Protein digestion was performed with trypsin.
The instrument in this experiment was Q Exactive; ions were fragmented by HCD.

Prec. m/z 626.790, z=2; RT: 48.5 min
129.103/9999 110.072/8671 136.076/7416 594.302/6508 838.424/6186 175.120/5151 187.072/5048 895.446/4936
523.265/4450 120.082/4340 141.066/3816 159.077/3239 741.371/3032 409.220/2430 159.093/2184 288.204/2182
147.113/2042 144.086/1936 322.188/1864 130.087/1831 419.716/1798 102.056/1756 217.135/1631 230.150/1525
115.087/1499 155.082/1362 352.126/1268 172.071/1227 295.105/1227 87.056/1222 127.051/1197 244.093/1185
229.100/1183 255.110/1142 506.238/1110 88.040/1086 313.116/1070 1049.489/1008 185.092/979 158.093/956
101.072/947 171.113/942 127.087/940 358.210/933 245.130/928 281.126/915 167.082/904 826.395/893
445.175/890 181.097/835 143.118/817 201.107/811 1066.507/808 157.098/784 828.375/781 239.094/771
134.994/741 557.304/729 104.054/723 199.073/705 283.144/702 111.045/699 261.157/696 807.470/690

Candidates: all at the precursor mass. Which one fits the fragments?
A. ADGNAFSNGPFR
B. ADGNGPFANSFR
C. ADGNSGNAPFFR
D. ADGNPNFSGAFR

B fits best. Matched ions (b and y): 6 for A, 12 for B, 7 for C and 6 for D.

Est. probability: 99%
Peak assignments: 175.120 [y1]; 322.188 [y2]; 409.220 [y3]; 523.265 [y4]; 594.302 [y5]; 741.371 [y6]; 838.424 [y7]; 419.716 [y7²⁺]; 895.446 [y8]; 1066.507 [y10]; 187.072 [b2]; 244.093 [b3]; 158.093 [y1-NH3]; 506.238 [y4-NH3]; 1049.489 [y10-NH3]; 159.077 [a2]; 127.087 [internal GP-CO]; 155.082 [internal GP]; 172.071 [internal GN]; 217.135 [internal PF-CO]; 245.130 [internal PF]; 87.056 [immonium N]; 88.040 [immonium D]; 120.082 [immonium F]